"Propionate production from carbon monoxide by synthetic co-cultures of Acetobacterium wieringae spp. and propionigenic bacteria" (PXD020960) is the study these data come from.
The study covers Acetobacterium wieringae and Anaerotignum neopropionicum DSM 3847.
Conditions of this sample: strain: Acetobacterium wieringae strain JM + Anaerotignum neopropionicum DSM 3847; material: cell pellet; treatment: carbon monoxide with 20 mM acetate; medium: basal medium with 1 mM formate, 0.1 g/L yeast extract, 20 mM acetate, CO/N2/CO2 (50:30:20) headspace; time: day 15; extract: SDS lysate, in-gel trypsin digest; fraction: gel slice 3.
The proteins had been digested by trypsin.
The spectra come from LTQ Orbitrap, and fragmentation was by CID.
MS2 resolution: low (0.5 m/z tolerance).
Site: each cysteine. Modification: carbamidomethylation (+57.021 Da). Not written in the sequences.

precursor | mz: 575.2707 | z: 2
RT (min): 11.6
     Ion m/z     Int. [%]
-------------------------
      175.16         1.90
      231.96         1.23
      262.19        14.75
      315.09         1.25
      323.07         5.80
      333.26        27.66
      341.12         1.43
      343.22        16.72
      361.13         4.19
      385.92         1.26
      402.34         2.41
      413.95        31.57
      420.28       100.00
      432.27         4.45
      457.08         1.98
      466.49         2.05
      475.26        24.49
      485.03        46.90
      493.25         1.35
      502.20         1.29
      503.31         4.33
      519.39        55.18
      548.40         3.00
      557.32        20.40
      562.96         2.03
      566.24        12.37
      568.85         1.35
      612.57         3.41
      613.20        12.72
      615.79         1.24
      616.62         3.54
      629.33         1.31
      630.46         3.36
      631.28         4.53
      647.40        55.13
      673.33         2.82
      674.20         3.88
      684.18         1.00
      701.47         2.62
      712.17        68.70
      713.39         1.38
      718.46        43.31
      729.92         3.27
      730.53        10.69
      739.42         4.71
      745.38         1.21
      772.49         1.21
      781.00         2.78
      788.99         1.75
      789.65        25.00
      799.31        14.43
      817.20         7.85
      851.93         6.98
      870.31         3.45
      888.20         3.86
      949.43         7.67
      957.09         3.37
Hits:
- EACAAQVSASR | 99%
Mods: only the fixed ones
Share of listed intensity explained: 64%
Bond coverage: 9 of 10
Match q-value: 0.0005
Source protein: 2,3-diketo-L-gulonate-binding periplasmic protein YiaO (yiaO_4, A0A136WDE6)
Protein positions: 283-293
Measured neutral mass: 1148.527 Da
Interpreted peaks: 175.16 is y1+, 262.19 is y2+, 333.26 is y3+, 343.22 is b3-H2O+, 361.13 is b3+, 402.34 is y4-H2O+, 420.28 is y4+, 432.27 is b4+, 475.26 is y9++ or a5+, 503.31 is b5+, 519.39 is y5+, 566.24 is p-H2O++, 613.20 is b6-H2O+, 630.46 is y6-NH3+, 631.28 is b6+, 647.40 is y6+, 701.47 is y7-NH3+, 718.46 is y7+, 730.53 is b7+, 789.65 is y8+, 799.31 is b8-H2O+, 949.43 is y9+